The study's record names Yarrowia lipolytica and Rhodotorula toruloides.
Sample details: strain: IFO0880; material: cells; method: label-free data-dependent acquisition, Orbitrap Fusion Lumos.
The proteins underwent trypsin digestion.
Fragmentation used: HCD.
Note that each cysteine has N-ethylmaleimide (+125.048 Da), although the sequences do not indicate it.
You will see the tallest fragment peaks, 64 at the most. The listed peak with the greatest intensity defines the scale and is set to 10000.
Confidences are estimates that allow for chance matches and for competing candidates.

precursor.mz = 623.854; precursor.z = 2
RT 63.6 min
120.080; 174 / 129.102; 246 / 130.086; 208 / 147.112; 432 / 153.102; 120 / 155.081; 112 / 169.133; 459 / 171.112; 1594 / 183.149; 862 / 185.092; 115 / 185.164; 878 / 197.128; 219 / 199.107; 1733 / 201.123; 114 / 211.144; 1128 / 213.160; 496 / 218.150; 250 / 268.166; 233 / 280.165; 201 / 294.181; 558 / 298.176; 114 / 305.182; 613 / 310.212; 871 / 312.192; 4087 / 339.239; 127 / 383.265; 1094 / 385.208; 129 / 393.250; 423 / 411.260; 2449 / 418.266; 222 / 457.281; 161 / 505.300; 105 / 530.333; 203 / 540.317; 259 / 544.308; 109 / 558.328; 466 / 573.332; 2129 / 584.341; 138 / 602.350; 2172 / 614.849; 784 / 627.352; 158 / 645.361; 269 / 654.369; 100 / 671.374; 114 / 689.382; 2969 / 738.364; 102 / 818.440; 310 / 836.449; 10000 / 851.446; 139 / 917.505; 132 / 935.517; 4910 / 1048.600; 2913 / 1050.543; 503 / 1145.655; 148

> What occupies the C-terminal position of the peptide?
Lysine, symbol K.

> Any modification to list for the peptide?
The answer is no.

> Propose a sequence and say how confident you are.
#1 TPLVFSPSLSAK [99%]

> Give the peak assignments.
147.112: y1
218.150: y2
305.182: y3
418.266: y4
505.300: y5
602.350: y6
689.382: y7
836.449: y8
935.517: y9
1048.600: y10
1145.655: y11
573.332: y11(2+)
199.107: b2
312.192: b3
411.260: b4
558.328: b5
645.361: b6
129.102: y1-H2O
130.086: y1-NH3
201.123: y2-NH3
584.341: y6-H2O
671.374: y7-H2O
818.440: y8-H2O
917.505: y9-H2O
294.181: b3-H2O
393.250: b4-H2O
540.317: b5-H2O
627.352: b6-H2O
171.112: a2
383.265: a4
530.333: a5
614.849: precursor-H2O(2+)
183.149: int(PL-CO)
185.092: int(SP)
185.164: int(LV-CO)
211.144: int(PL)
213.160: int(LV)
280.165: int(PSL-H2O)
298.176: int(PSL)
310.212: int(PLV)
385.208: int(SPSL)
457.281: int(PLVF)
120.080: immonium F

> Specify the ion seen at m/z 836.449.
For m/z 836.449, the assignment is y8: the last 8 residues (FSPSLSAK), charge 1+.

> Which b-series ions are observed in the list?
b2, b3, b4, b5 and b6.